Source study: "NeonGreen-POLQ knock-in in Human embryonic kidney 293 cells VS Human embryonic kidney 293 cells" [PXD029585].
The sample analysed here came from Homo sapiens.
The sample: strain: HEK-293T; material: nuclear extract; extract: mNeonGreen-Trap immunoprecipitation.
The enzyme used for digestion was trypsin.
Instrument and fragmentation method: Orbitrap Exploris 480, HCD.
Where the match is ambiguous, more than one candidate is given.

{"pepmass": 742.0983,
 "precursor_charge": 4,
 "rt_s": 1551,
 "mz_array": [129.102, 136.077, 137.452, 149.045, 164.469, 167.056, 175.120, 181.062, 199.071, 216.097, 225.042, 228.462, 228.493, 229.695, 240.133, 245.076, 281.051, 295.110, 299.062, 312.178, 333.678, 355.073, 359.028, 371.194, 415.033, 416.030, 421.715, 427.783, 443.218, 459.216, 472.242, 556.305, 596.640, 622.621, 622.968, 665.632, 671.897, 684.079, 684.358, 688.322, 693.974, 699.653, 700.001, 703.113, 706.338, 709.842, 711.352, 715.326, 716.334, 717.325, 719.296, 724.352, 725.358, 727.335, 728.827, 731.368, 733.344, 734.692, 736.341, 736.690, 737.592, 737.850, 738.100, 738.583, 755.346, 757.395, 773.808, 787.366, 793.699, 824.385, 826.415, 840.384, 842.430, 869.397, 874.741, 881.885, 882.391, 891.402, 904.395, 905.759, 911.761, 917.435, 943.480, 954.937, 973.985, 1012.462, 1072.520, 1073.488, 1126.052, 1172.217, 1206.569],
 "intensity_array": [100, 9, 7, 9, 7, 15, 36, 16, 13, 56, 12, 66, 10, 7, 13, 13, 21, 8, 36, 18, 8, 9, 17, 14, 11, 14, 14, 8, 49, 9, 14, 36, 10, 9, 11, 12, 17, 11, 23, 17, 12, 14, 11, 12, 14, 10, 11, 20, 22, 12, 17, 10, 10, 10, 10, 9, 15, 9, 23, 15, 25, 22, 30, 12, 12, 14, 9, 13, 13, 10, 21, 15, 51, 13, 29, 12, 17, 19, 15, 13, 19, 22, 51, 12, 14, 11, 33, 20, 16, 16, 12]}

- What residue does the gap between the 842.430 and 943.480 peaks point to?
  They sit 101.050 apart, and that matches threonine (T) (residue mass 101.048).

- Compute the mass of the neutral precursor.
  By the relation M = (m/z − 1.00728) × 4, M is 2964.364 Da.

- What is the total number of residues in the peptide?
  Its length is 26 residues.

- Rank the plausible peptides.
  SQKDEESSEGTHHAKEIETTGQIMHR (confidence 0.99)

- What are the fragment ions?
  175.120 (y(1)) | 199.071 (b(2)-NH3) | 216.097 (b(2)) | 312.178 (y(2)) | 371.194 (y(6)^2+) | 421.715 (y(7)^2+) | 443.218 (y(3)) | 459.216 (b(4)) | 472.242 (y(8)^2+) | 556.305 (y(4)) | 596.640 (y(15)^3+) | 684.358 (y(5)) | 688.322 (y(24)^4+) | 724.352 (y(6)-NH3) | 737.592 (precursor-H2O^4+) | 737.850 (precursor-NH3^4+) | 738.100 (precursor-NH3^4+ M+1) | 757.395 (y(13)^2+) | 842.430 (y(7)) | 874.741 (y(23)^3+) | 881.885 (b(16)-H2O^2+) | 882.391 (b(16)-NH3^2+) | 917.435 (y(24)^3+) | 943.480 (y(8)) | 1072.520 (y(9))